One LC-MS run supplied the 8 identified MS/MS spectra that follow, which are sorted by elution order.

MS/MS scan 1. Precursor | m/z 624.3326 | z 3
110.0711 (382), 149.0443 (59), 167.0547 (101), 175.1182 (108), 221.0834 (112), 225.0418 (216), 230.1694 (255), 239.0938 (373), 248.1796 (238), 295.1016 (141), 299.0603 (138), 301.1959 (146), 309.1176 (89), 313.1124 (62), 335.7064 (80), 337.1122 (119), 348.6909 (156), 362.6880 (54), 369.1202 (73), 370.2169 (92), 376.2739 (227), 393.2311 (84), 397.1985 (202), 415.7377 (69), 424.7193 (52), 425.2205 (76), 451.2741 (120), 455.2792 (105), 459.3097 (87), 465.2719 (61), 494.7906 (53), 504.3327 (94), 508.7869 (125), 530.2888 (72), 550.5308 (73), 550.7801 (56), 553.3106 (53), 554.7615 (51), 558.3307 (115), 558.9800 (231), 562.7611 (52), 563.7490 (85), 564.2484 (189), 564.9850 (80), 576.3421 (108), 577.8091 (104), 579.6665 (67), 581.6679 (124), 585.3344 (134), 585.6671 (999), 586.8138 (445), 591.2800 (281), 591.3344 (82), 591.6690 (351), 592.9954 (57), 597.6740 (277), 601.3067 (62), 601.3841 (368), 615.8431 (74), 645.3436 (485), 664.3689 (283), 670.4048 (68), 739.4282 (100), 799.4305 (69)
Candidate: [TMT6plex]-RYPPSVSSS[Phospho]PQK[TMT6plex]
Estimated confidence: high, 98%
Explained intensity: 23%; Residues the ladder does not order: R1-S5, S8-S9
Assignments: 230.1694 = tag ion | 301.1959 = y3(2+) | 335.7064 = y4-98(2+) | 376.2739 = y1 | 415.7377 = b5(2+) | 465.2719 = b6(2+) | 504.3327 = y2 | 508.7869 = b7(2+) | 586.8138 = b9-98(2+) | 591.6690 = precursor-98(3+) | 601.3841 = y3 | 670.4048 = y4-98

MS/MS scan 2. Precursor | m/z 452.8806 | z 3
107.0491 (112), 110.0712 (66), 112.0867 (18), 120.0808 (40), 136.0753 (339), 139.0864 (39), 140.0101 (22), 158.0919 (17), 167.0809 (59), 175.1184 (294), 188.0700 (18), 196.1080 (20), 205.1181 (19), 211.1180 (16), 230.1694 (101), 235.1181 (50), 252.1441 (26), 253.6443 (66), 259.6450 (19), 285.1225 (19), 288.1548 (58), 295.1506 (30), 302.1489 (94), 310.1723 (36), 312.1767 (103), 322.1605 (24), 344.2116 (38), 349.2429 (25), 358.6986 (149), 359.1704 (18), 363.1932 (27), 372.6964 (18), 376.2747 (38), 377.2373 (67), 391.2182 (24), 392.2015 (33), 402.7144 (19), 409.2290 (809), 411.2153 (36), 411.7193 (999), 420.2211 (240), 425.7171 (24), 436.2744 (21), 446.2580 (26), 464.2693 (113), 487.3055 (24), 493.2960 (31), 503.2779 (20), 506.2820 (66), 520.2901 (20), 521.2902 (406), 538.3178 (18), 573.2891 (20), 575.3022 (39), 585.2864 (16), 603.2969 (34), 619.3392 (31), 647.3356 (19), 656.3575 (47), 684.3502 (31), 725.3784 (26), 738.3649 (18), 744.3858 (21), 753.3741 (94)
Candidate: [TMT6plex]-FSGYS[Phospho]PPHR
Estimated confidence: high, 99%
Explained intensity: 61%; Residues the ladder does not order: none
Assignments: 110.0712 = imm H | 112.0867 = imm R-17 | 120.0808 = imm F | 136.0753 = imm Y | 158.0919 = y1-17 | 175.1184 = y1 | 205.1181 = y3(2+) | 230.1694 = tag ion | 235.1181 = internal PH | 253.6443 = y4(2+) | 288.1548 = y5-98(2+) | 295.1506 = y2-17 | 312.1767 = y2 | 349.2429 = a1 | 377.2373 = b1 | 391.2182 = y3-18 | 392.2015 = y3-17 | 409.2290 = y3 | 420.2211 = precursor-98(3+) | 436.2744 = a2 | 446.2580 = b2-18 | 464.2693 = b2 | 493.2960 = a3 | 503.2779 = b3-18 | 506.2820 = y4 | 521.2902 = b3 | 575.3022 = y5-98 | 656.3575 = a4 | 684.3502 = b4 | 738.3649 = y6-98 | 753.3741 = b5-98

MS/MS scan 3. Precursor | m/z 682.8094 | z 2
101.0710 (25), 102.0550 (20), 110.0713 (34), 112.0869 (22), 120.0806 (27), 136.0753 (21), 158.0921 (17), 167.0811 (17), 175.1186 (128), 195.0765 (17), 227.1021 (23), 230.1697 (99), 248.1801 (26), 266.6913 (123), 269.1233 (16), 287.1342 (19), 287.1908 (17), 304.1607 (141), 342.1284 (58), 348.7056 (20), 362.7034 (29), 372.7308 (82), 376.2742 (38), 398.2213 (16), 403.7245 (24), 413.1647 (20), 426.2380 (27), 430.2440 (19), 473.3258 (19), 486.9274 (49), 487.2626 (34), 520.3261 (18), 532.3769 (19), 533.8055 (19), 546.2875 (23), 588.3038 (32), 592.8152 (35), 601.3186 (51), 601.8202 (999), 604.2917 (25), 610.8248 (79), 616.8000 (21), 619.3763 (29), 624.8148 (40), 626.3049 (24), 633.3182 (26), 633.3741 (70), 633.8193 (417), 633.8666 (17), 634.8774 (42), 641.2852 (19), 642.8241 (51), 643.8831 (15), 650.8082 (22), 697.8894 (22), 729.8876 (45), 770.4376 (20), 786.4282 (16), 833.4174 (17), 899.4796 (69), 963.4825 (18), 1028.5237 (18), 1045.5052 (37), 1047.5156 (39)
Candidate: [TMT6plex]-GM[Oxidation]AFS[Phospho]LEER
Estimated confidence: high, 99%
Explained intensity: 28%; Residues the ladder does not order: M2-S5, L6-E7
Assignments: 102.0550 = imm E | 112.0869 = imm R-17 | 120.0806 = imm F | 158.0921 = y1-17 | 175.1186 = y1 | 230.1697 = tag ion | 287.1342 = y2-17 | 287.1908 = b1 | 304.1607 = y2 | 487.2626 = b3-18 | 546.2875 = y4 | 633.8193 = precursor-98(2+) | 650.8082 = precursor-64(2+) | 833.4174 = y7-98 | 963.4825 = b7-98

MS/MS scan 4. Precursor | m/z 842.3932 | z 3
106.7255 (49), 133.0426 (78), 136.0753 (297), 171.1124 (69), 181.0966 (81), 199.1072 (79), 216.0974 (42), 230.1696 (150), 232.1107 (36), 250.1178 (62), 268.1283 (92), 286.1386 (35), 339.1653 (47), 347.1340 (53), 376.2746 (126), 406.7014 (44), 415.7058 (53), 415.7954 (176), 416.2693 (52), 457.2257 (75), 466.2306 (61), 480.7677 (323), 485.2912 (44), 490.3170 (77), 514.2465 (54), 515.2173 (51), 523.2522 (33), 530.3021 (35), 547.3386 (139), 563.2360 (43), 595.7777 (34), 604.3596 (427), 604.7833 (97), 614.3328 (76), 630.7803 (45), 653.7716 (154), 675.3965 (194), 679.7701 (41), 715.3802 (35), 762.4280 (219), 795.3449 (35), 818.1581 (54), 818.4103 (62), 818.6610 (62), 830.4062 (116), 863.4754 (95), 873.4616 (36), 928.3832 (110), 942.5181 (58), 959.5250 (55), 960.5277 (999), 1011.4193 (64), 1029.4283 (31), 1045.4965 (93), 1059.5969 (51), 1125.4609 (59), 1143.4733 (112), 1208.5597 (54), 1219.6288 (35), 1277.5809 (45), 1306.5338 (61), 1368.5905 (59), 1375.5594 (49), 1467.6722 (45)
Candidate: [TMT6plex]-SVS[Phospho]ETDTNYC[Carbamidomethyl]VPTSAGGNK[TMT6plex]
Estimated confidence: fairly high, 95%
Explained intensity: 74%; Residues the ladder does not order: S1-V2, S3-D6
Assignments: 133.0426 = imm C(cam) | 136.0753 = imm Y | 171.1124 = internal PT-28 | 181.0966 = internal PT-18 | 199.1072 = internal PT | 216.0974 = internal TN | 230.1696 = tag ion | 268.1283 = internal PTS-18 | 286.1386 = internal PTS | 376.2746 = y1 | 416.2693 = b2 | 480.7677 = y8(2+) | 485.2912 = b3-98 | 490.3170 = y2 | 530.3021 = y9(2+) | 547.3386 = y3 | 604.3596 = y4 | 614.3328 = b4-98 | 675.3965 = y5 | 715.3802 = b5-98 | 762.4280 = y6 | 795.3449 = b5-18 | 830.4062 = b6-98 | 863.4754 = y7 | 928.3832 = b6 | 942.5181 = y8-18 | 960.5277 = y8 | 1011.4193 = b7-18 | 1029.4283 = b7 | 1045.4965 = b8-98 | 1059.5969 = y9 | 1125.4609 = b8-18 | 1143.4733 = b8 | 1208.5597 = b9-98 | 1219.6288 = y10 | 1306.5338 = b9 | 1368.5905 = b10-98

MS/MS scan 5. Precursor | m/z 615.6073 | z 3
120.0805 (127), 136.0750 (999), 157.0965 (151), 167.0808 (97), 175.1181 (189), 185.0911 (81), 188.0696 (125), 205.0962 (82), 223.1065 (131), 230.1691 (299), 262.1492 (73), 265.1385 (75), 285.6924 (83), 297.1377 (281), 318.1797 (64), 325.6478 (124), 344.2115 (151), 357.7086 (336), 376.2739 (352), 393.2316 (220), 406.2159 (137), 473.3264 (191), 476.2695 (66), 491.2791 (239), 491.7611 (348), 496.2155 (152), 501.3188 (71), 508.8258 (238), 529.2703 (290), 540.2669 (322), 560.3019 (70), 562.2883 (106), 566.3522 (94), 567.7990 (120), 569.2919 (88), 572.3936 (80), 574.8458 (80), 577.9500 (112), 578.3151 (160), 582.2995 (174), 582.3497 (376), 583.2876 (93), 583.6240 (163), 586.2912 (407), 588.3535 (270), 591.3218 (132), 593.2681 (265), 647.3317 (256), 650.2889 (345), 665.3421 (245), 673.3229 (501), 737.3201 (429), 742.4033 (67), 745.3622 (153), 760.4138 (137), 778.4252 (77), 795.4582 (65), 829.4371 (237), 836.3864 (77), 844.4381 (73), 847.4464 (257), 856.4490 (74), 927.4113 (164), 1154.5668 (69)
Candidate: [TMT6plex]-NFSSLS[Phospho]YSGPSM[Oxidation]SR
Estimated confidence: fairly high, 90%
Explained intensity: 57%; Residues the ladder does not order: S6-Y7
Assignments: 120.0805 = imm F | 136.0750 = imm Y | 157.0965 = internal PS-28 | 167.0808 = internal PS-18 | 175.1181 = y1 | 185.0911 = internal PS | 205.0962 = y3(2+) | 230.1691 = tag ion | 262.1492 = y2 | 265.1385 = y5-64(2+) | 297.1377 = y5(2+) | 325.6478 = y6(2+) | 344.2115 = b1 | 491.2791 = b2 | 496.2155 = y4 | 529.2703 = y5-64 | 560.3019 = b3-18 | 578.3151 = b3 | 586.2912 = y6-64 | 593.2681 = y5 | 647.3317 = b4-18 | 650.2889 = y6 | 665.3421 = b4 | 673.3229 = y7-64 | 737.3201 = y7 | 760.4138 = b5-18 | 778.4252 = b5 | 836.3864 = y8-64 | 847.4464 = b6-98 | 927.4113 = b6-18 | 1154.5668 = b9-98

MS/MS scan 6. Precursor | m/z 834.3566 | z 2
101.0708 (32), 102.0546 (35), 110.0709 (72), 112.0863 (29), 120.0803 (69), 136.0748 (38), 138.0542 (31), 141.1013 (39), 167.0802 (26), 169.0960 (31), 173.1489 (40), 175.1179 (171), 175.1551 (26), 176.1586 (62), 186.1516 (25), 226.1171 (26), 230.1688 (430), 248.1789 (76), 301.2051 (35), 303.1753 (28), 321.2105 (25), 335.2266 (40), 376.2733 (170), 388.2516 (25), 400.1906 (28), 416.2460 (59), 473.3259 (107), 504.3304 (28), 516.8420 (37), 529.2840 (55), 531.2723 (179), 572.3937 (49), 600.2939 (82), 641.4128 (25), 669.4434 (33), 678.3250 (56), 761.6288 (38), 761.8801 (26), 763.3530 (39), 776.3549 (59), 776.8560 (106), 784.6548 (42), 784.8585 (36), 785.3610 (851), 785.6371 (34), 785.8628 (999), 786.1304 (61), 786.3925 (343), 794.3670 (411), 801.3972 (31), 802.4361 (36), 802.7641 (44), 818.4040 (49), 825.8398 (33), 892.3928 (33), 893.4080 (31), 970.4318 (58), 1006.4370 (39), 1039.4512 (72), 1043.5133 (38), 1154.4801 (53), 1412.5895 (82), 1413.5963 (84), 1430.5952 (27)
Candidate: [TMT6plex]-WDS[Phospho]YENFNQR
Estimated confidence: high, 99%
Explained intensity: 57%; Residues the ladder does not order: Y4-E5, N6-N8
Assignments: 101.0708 = imm Q | 102.0546 = imm E | 112.0863 = imm R-17 | 120.0803 = imm F | 136.0748 = imm Y | 175.1179 = y1 | 230.1688 = tag ion | 303.1753 = y2 | 388.2516 = a1 | 400.1906 = y3-17 | 416.2460 = b1 | 531.2723 = b2 | 600.2939 = b3-98 | 678.3250 = y5 | 763.3530 = b4-98 | 785.3610 = precursor-98(2+) | 785.8628 = precursor-98(2+)+i | 825.8398 = precursor-17(2+) | 892.3928 = b5-98 | 970.4318 = y7 | 1006.4370 = b6-98 | 1039.4512 = y8-98 | 1154.4801 = y9-98

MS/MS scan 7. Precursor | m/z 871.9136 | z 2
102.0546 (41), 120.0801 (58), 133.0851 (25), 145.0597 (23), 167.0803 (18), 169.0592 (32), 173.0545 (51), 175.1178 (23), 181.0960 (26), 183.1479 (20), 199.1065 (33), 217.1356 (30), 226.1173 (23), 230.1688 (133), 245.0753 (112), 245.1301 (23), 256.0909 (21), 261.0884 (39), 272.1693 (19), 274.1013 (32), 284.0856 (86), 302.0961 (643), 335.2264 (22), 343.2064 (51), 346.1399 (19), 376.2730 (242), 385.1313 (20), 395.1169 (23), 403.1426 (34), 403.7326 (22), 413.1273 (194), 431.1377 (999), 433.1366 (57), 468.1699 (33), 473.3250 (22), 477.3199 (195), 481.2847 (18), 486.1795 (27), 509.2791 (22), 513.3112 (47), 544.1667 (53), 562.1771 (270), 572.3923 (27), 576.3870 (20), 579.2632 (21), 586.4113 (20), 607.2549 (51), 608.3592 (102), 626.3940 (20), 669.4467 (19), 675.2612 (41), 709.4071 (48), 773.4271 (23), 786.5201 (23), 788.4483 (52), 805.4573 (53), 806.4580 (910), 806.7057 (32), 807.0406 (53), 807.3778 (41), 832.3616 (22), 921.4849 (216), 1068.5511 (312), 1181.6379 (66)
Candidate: [Acetyl]-SGDEMIFDPTMTK[TMT6plex]
Estimated confidence: high, 99%
Explained intensity: 86%; Residues the ladder does not order: G2-D3
Assignments: 102.0546 = a1 | 120.0801 = imm F | 145.0597 = internal GD-28 | 169.0592 = b2-18 | 173.0545 = internal GD | 181.0960 = internal PT-18 | 199.1065 = internal PT | 217.1356 = internal MI-28 | 230.1688 = tag ion | 245.0753 = internal DE | 245.1301 = internal MI | 261.0884 = internal EM | 274.1013 = a3 | 284.0856 = b3-18 | 302.0961 = b3 | 376.2730 = y1 | 403.1426 = a4 | 413.1273 = b4-18 | 431.1377 = b4 | 433.1366 = internal GDEM | 477.3199 = y2 | 544.1667 = b5-18 | 562.1771 = b5 | 608.3592 = y3 | 675.2612 = b6 | 709.4071 = y4 | 788.4483 = y5-18 | 806.4580 = y5 | 807.3778 = y12(2+) | 921.4849 = y6 | 1068.5511 = y7 | 1181.6379 = y8

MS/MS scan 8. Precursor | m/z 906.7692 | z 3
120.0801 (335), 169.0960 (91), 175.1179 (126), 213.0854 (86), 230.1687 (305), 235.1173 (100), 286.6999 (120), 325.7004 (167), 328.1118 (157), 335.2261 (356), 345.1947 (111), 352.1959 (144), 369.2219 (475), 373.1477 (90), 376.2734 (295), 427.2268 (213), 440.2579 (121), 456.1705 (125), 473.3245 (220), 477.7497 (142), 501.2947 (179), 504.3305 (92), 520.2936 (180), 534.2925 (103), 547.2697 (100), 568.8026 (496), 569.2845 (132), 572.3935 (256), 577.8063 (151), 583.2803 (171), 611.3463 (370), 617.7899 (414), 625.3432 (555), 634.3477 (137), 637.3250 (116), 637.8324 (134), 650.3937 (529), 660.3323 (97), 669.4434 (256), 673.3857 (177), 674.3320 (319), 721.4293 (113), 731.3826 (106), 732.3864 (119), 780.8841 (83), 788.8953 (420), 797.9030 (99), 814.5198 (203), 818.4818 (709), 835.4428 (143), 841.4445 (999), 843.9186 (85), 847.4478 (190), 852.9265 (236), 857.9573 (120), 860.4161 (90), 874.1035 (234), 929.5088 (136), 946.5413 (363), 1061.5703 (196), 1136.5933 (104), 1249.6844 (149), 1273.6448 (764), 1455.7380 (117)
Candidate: [TMT6plex]-DRPWS[Phospho]TIS[Phospho]IPDDQPAPLAPPR
Estimated confidence: high, 98%
Explained intensity: 48%; Residues the ladder does not order: P3-I7, S8-I9, P10-D11, P16-L17
Assignments: 169.0960 = internal PA | 175.1179 = y1 | 213.0854 = internal PD | 230.1687 = tag ion | 325.7004 = y6(2+) | 328.1118 = internal PDD | 345.1947 = b1 | 352.1959 = y3-17 | 369.2219 = y3 | 427.2268 = b5-98(2+) | 440.2579 = y4 | 456.1705 = internal PDDQ | 477.7497 = b6-98(2+) | 501.2947 = b2 | 534.2925 = b7-98(2+) | 583.2803 = b7(2+) | 617.7899 = b8-98(2+) | 637.3250 = y12(2+) | 637.8324 = y12(2+)+i | 650.3937 = y6 | 674.3320 = b9-98(2+) | 721.4293 = y7 | 818.4818 = y8 | 835.4428 = y16-98(2+) | 874.1035 = precursor-98(3+) | 929.5088 = y9-17 | 946.5413 = y9 | 1061.5703 = y10 | 1273.6448 = y12 | 1455.7380 = y14-98

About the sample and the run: Taxon: Danio rerio. The sample: material: liver; extract: IMAC phosphopeptide enrichment; tmt mix: wild type and elovl6 knockout livers. Cleavage enzyme: trypsin. The measurements used Q Exactive Plus as the mass spectrometer and HCD for fragmentation.